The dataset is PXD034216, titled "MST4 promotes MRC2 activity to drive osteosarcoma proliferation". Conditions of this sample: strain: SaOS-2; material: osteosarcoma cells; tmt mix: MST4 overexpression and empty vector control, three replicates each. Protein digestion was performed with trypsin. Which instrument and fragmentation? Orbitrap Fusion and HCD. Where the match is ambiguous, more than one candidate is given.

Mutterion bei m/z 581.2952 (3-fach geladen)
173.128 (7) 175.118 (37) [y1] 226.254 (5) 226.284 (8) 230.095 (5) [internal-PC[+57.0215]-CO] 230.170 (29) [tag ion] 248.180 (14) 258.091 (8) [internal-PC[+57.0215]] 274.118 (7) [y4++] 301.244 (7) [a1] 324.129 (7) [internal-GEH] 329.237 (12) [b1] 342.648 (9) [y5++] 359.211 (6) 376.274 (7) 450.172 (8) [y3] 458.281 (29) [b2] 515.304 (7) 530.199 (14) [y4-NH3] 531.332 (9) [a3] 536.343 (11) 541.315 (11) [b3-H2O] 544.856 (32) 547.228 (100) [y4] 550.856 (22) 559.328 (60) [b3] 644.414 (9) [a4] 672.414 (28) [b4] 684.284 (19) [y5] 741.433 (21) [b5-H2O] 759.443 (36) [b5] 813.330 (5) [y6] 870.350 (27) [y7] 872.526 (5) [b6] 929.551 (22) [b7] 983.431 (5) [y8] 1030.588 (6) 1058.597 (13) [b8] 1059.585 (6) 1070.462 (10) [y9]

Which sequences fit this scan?
[+229.1629]-VETISLGEHPC[+57.0215]DR (0.99)